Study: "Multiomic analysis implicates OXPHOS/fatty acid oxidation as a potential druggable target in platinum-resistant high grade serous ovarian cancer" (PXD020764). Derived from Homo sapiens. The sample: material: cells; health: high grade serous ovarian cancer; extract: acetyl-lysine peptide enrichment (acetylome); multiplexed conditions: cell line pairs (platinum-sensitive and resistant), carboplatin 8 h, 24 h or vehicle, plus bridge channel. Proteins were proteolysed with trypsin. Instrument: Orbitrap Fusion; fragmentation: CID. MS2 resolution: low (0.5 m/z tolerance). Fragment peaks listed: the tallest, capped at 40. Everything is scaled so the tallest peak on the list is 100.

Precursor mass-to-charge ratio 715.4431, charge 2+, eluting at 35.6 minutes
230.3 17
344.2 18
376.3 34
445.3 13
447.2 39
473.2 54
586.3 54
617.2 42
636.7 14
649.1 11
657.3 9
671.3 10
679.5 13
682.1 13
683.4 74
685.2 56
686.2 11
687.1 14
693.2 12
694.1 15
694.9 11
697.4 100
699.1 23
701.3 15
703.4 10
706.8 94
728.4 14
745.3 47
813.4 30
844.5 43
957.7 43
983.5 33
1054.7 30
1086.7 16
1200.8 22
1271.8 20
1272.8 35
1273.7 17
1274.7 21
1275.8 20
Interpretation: [TMT6plex]-NELVQK[Acetyl]AK[TMT6plex], high
Mods: a TMT 6/10/11-plex tag on the N-terminus, acetylation on K6 and a TMT 6/10/11-plex tag on K8; Calculated monoisotopic mass: 1428.8706 Da; Bond coverage: 7 of 7; Taxon: Homo sapiens
What each peak is: y_1 376.3, y_2 447.2, y_3 617.2, y_4 745.3, y_5 844.5, y_6 957.7, y_7 1086.7, b_1 344.2, b_2 473.2, b_3 586.3, b_4 685.2, b_5 813.4, b_6 983.5, b_7 1054.7, y_4-NH3 728.4, a_2 445.3, a_4 657.3, precursor-H2O^2 706.8, b_4 13C 686.2